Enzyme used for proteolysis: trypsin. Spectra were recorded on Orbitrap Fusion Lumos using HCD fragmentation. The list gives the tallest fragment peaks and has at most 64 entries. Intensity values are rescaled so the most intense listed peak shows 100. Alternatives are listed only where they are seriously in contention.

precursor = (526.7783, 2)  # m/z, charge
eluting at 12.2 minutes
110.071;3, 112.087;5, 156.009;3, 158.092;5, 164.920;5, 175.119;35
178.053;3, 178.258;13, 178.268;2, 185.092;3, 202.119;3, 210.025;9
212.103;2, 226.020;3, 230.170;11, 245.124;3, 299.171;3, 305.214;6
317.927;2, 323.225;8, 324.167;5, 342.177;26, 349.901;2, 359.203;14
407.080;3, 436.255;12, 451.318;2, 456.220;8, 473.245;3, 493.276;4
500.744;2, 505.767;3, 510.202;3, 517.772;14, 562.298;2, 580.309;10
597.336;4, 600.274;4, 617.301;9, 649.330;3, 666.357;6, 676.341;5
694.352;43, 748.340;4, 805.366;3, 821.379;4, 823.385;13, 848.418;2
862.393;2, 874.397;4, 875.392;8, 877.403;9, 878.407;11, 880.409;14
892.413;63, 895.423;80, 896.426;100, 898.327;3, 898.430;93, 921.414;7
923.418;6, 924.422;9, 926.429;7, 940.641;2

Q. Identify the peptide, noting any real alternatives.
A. (tmtpro)-MGSNPSR
Assignment confidence: high, 95%

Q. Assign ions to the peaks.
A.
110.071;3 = ?, 112.087;5 = imm(R-NH3), 156.009;3 = ?, 158.092;5 = y1-NH3, 164.920;5 = ?, 175.119;35 = y1
178.053;3 = ?, 178.258;13 = ?, 178.268;2 = ?, 185.092;3 = ?, 202.119;3 = ?, 210.025;9 = ?
212.103;2 = ?, 226.020;3 = ?, 230.170;11 = ?, 245.124;3 = y2-NH3, 299.171;3 = ?, 305.214;6 = whole tag
317.927;2 = ?, 323.225;8 = ?, 324.167;5 = ?, 342.177;26 = y3-NH3, 349.901;2 = ?, 359.203;14 = y3
407.080;3 = ?, 436.255;12 = b1, 451.318;2 = ?, 456.220;8 = y4-NH3, 473.245;3 = y4, 493.276;4 = b2
500.744;2 = ?, 505.767;3 = ?, 510.202;3 = ?, 517.772;14 = precursor-H2O(2+), 562.298;2 = b3-H2O, 580.309;10 = b3
597.336;4 = ?, 600.274;4 = y6-NH3, 617.301;9 = y6, 649.330;3 = ?, 666.357;6 = a4, 676.341;5 = b4-H2O
694.352;43 = b4, 748.340;4 = ?, 805.366;3 = ?, 821.379;4 = ?, 823.385;13 = ?, 848.418;2 = ?
862.393;2 = ?, 874.397;4 = ?, 875.392;8 = ?, 877.403;9 = ?, 878.407;11 = ?, 880.409;14 = ?
892.413;63 = ?, 895.423;80 = ?, 896.426;100 = ?, 898.327;3 = ?, 898.430;93 = ?, 921.414;7 = ?
923.418;6 = ?, 924.422;9 = ?, 926.429;7 = ?, 940.641;2 = ?

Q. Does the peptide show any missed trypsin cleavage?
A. Count: 0.